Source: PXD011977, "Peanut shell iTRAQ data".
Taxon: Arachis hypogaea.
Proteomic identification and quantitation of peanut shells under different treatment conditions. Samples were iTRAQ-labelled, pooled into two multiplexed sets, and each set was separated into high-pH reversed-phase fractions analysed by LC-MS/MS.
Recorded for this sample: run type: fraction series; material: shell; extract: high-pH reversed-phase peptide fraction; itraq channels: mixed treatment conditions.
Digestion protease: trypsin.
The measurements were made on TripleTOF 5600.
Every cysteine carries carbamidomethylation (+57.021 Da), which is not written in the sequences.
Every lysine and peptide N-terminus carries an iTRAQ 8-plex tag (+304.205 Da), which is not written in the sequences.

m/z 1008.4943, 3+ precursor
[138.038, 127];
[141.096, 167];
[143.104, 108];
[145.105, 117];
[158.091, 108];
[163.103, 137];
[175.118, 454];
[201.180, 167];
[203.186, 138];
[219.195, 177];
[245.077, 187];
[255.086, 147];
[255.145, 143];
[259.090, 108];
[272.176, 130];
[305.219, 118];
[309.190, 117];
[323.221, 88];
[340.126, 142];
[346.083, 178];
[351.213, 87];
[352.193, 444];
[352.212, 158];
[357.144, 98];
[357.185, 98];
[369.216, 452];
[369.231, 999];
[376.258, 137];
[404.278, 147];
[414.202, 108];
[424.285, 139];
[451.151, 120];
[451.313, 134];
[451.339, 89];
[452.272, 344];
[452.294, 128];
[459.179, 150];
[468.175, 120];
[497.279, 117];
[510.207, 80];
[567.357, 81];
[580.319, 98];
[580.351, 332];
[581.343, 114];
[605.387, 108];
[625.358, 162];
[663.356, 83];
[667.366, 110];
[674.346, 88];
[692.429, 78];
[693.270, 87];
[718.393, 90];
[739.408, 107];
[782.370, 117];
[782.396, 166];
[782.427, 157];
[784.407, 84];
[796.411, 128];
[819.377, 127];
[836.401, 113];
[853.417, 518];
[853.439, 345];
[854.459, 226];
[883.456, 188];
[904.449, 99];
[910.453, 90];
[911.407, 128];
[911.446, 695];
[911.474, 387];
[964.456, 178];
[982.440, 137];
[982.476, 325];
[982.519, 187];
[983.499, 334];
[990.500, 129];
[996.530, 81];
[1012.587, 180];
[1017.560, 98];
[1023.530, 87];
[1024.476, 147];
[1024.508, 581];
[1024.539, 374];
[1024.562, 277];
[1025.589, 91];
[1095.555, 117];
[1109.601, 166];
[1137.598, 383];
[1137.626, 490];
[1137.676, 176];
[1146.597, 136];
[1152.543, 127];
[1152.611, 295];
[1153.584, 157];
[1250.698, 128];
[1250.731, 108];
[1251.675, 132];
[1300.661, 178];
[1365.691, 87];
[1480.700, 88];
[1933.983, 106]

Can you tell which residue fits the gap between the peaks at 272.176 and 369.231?
A gap of 97.055 fits proline (P), residue mass 97.053.

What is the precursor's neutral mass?
Neutral mass = 3 × (m/z − 1.00728) = 3022.461 Da.

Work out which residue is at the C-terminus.
R = arginine.

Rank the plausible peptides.
FQSDELLLDDDEFGLEGGNQQPPR (confidence 0.99)

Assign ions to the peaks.
369.231 (y(3)), 911.446 (b(5)), 853.417 (y(8)), 175.118 (y(1)), 352.193 (y(3)-NH3), 1137.598 (b(7)), 1024.539 (b(6)), 452.272 (b(1)), 580.351 (b(2)), 982.476 (y(9)), 964.456 (y(9)-H2O), 782.396 (b(4)), 255.145 (y(2)-NH3), 424.285 (a(1)), 272.176 (y(2)), 1250.698 (b(8)), 796.411 (y(7)), 497.279 (y(4)), 1095.555 (y(10)), 836.401 (y(8)-NH3), 667.366 (b(3)), 158.091 (y(1)-NH3), 351.213 (y(3)-H2O), 996.530 (a(6))

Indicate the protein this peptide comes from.
ER membrane protein complex subunit 10 (Ahy_B04g073637, A0A444ZQW5), residues 19 to 42 (other genes whose proteins hold it: 1).

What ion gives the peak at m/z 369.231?
It is y(3) at m/z 369.231: the last 3 residues (PPR), charge 1+.